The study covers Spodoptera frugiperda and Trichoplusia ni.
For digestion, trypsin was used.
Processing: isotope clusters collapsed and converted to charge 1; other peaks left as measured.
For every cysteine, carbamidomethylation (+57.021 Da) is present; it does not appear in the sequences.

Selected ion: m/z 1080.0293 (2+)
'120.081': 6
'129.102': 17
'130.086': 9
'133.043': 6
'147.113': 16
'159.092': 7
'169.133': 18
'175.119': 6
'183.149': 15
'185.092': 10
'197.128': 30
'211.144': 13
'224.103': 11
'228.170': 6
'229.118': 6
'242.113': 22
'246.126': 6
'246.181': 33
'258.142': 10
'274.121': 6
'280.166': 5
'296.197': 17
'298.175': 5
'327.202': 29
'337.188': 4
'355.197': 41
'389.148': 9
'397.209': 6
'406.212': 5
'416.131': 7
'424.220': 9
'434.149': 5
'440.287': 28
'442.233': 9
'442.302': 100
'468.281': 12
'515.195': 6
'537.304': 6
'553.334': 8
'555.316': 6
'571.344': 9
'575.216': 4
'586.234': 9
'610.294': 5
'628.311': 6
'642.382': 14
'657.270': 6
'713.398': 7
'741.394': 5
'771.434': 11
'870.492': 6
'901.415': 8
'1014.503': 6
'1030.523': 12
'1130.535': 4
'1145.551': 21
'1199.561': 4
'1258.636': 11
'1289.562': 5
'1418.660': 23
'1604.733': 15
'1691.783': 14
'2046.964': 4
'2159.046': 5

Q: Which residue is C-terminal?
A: The residue is lysine (K).

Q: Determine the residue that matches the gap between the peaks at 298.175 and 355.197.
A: Observed 57.022, residue mass 57.021, matched to glycine (G).

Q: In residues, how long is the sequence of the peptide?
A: 19 residues in total.

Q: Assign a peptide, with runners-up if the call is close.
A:
1. LPSGLSWCIDCVEAEPVVK (99%)

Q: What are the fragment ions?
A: [(129.102, "y1-H2O"), (130.086, "y1-NH3"), (133.043, "Imm-C(cam)"), (147.113, "y1"), (159.092, "Imm-W"), (169.133, "int PV-CO"), (183.149, "a2"), (185.092, "int PS"), (197.128, "int PV"), (211.144, "b2"), (224.103, "int PSG-H2O"), (228.170, "y2-H2O"), (229.118, "int ID"), (242.113, "int PSG"), (246.181, "y2"), (274.121, "int SW"), (280.166, "b3-H2O"), (296.197, "int PVV"), (298.175, "b3"), (327.202, "a4"), (337.188, "b4-H2O"), (355.197, "b4"), (389.148, "int CID"), (397.209, "int AEPV"), (434.149, "int SWC"), (440.287, "a5"), (442.233, "int PSGLS"), (442.302, "y4"), (468.281, "b5"), (537.304, "b6-H2O"), (553.334, "y5-H2O"), (555.316, "b6"), (571.344, "y5"), (628.311, "int PSGLSW"), (642.382, "y6"), (713.398, "a7"), (741.394, "b7"), (870.492, "y8"), (901.415, "b8"), (1014.503, "b9"), (1030.523, "y9"), (1145.551, "y10"), (1258.636, "y11"), (1289.562, "b11"), (1418.660, "y12"), (1604.733, "y13"), (1691.783, "y14"), (2159.046, "prec")]

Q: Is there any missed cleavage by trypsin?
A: No site was missed.